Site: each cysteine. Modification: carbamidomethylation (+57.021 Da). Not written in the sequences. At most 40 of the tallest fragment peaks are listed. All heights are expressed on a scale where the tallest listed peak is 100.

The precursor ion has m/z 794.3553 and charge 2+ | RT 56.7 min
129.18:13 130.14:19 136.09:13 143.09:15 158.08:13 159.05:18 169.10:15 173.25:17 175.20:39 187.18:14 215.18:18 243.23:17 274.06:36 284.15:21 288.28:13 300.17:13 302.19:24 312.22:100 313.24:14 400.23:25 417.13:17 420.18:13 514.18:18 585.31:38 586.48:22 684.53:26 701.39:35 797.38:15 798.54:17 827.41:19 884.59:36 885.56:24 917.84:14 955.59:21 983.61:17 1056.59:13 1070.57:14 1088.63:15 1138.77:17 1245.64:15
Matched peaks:
158.08 → y1-NH3
159.05 → Imm-W
175.20 → y1
274.06 → a2
284.15 → b2-H2O
302.19 → b2
312.22 → y2
400.23 → b3-NH3
417.13 → b3
514.18 → b4-H2O
585.31 → y5
684.53 → y6
797.38 → y7
884.59 → y8
885.56 → y8 isotope
955.59 → y9
1056.59 → y10
Peptide call: DWDDTASLVASDHR (98%)
Formula: C66H98N20O26 | Share of listed intensity explained: 56% | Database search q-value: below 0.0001 | Organism: Mycolicibacterium smegmatis

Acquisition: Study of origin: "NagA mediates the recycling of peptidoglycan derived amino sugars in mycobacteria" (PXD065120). Species: Mycolicibacterium smegmatis. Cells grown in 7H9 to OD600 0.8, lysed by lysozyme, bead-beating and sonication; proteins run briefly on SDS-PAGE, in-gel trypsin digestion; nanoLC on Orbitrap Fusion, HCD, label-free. Recorded for this sample: material: whole cells; medium: Middlebrook 7H9; time: mid-exponential phase (OD600 0.8); genotype: wild type. Enzyme: trypsin. The instrument used was Orbitrap Fusion. The fragment scans are low resolution (about ±0.5 m/z).